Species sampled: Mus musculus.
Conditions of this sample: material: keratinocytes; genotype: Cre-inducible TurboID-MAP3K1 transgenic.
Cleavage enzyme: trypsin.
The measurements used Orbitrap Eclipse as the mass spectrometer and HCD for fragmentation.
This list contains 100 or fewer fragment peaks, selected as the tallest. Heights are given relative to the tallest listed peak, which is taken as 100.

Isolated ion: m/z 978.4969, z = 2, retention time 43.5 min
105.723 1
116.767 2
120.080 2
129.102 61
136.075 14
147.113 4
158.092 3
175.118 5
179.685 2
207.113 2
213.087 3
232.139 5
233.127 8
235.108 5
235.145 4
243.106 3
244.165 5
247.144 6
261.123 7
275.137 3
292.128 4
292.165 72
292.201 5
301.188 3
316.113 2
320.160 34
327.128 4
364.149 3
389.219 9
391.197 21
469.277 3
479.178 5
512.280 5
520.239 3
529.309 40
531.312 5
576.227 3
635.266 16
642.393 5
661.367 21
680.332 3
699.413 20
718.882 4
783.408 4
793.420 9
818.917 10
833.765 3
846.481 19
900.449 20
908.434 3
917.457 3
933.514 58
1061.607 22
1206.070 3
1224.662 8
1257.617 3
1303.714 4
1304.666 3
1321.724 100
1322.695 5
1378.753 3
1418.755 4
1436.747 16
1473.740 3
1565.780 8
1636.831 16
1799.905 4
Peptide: (+57.02)-VYAEDPYKSFGLPSIGR (confidence 90%)
Chemical formula: C90H134N22O27
Theoretical neutral mass: 1954.9789 Da
Mass error: +0.2 ppm
Species: Mus musculus
Observed mass: 1954.979 Da
Order not fixed by the main ion series: P13-I15
Peak assignments: 175.12 [y_1+], 232.14 [y_2+], 529.31 [y_5+], 642.39 [y_6+], 699.41 [y_7+], 846.48 [y_8+], 933.51 [y_9+], 1061.61 [y_10+], 531.31 [y_10++], 1224.66 [y_11+], 1321.72 [y_12+], 661.37 [y_12++], 1436.75 [y_13+], 718.88 [y_13++], 1565.78 [y_14+], 1636.83 [y_15+], 818.92 [y_15++], 1799.91 [y_16+], 900.45 [y_16++], 320.16 [b_2+], 391.20 [b_3+], 520.24 [b_4+], 635.27 [b_5+], 158.09 [y_1-NH3+], 512.28 [y_5-NH3+], 1303.71 [y_12-H2O+], 129.10 [a_1+], 292.17 [a_2+], 207.11 [int(YA-CO)], 213.09 [int(DP)], 233.13 [int(PY-CO)], 235.11 [int(YA)], 261.12 [int(PY)], 292.13 [int(SFG)], 316.11 [int(AED)], 364.15 [int(YAE)], 389.22 [int(PYK)], 479.18 [int(YAED)], 120.08 [immonium F], 136.08 [immonium Y]